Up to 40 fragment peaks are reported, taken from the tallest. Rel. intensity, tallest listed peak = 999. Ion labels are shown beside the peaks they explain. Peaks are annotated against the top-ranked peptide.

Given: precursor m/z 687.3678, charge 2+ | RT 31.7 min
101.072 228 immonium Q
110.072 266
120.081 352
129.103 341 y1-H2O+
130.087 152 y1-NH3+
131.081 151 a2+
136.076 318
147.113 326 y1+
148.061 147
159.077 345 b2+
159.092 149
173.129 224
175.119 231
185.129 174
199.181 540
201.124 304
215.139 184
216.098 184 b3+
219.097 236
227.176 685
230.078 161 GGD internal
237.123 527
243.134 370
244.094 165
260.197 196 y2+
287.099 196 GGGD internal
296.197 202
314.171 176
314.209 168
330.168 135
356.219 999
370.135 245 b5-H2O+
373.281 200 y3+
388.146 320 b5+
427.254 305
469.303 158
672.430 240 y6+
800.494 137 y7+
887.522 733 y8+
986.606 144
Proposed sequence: TGGGDVSQAEVLLK (confidence 0.99)
Elemental formula: C58H100N16O22 | Calculated mass: 1372.7198 Da | Error: +0.9 ppm | Share of listed intensity explained: 37% | Bonds covered: 9 of 13 | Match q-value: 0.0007 | Precursor neutral mass: 1372.721 Da

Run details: Cleavage enzyme: trypsin. The experiment used Q Exactive as its mass spectrometer.